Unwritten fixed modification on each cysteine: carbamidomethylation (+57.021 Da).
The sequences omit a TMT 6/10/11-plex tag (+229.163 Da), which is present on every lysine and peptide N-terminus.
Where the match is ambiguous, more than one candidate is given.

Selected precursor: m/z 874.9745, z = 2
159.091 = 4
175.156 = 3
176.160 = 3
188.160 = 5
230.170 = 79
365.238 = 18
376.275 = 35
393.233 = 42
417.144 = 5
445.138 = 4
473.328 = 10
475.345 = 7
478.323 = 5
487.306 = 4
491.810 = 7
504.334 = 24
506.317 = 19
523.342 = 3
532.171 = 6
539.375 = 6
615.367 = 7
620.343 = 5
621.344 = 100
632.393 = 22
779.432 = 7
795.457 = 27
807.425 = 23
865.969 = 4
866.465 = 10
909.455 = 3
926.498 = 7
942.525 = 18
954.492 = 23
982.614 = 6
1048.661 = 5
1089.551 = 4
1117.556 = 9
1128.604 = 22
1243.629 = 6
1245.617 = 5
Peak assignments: 159.091: Imm-W, 230.170: intact tag, 365.238: a1, 376.275: y1, 393.233: b1, 478.323: a2, 487.306: y2-17, 504.334: y2, 506.317: b2, 615.367: y3-17, 621.344: b3, 632.393: y3, 779.432: a4, 795.457: y4, 807.425: b4, 865.969: parent-18^2, 866.465: parent-17^2, 926.498: a5, 942.525: y5, 954.492: b5, 1117.556: b6, 1128.604: y6, 1243.629: y7, 1245.617: b7
Assignment: YLDWFYQQK, very high
Molecular formula: C80[13C]8H123N15[15N]2O20
Explained intensity: 86%
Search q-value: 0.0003

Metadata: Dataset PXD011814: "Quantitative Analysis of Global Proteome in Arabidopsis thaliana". The specimen is from Arabidopsis thaliana. The sample: material: seedling. The enzyme used for digestion was trypsin. Spectra were recorded on Q Exactive using HCD fragmentation.